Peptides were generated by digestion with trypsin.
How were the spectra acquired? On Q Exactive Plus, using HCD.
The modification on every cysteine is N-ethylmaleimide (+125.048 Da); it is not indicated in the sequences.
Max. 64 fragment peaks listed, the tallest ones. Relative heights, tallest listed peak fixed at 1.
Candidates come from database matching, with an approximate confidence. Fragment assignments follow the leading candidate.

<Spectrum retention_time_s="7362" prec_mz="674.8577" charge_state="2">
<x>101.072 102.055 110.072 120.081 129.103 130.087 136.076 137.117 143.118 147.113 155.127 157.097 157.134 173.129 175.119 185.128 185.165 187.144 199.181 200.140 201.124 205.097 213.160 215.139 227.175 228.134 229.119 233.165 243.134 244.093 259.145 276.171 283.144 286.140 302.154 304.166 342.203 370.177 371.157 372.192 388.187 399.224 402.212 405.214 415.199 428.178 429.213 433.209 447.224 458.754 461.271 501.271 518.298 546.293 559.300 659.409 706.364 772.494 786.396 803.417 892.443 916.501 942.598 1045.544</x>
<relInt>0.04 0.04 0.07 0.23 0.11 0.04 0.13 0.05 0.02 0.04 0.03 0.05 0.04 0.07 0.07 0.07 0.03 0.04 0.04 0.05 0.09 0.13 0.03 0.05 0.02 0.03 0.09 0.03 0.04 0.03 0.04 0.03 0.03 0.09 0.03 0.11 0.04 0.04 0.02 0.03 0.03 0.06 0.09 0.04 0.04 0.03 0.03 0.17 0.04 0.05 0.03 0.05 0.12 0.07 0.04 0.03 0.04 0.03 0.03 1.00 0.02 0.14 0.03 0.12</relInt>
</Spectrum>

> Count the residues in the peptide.
Peptide length = 12 residues.

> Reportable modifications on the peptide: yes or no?
No, none.

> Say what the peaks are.
102.06 [Imm-E]; 120.08 [Imm-F]; 129.10 [int GV-CO]; 157.10 [int GV]; 175.12 [y1]; 201.12 [int VE-CO]; 205.10 [b2]; 215.14 [int EL-CO]; 229.12 [int VE]; 243.13 [int EL]; 276.17 [a3]; 286.14 [int GVE]; 304.17 [b3]; 342.20 [int VEL]; 399.22 [int GVEL]; 402.21 [y7++]; 405.21 [a4]; 415.20 [b4-H2O]; 433.21 [b4]; 458.75 [y8++]; 518.30 [a5]; 546.29 [b5]; 559.30 [y5]; 706.36 [y6]; 786.40 [y7-NH3]; 803.42 [y7]; 916.50 [y8]; 1045.54 [y9]

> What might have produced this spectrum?
FGVELPFGNVNR
Match confidence: 0.99

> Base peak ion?
The annotation at m/z 803.417 is y7, which stands for the last 7 residues (PFGNVNR), charge 1+.

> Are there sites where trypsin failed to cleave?
Zero.

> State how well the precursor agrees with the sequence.
Error +5.4 ppm vs. calculated m/z 674.8540.

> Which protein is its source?
Exonuclease mut-7 homolog (Nbr, Q9VIF1), residues 533 to 544.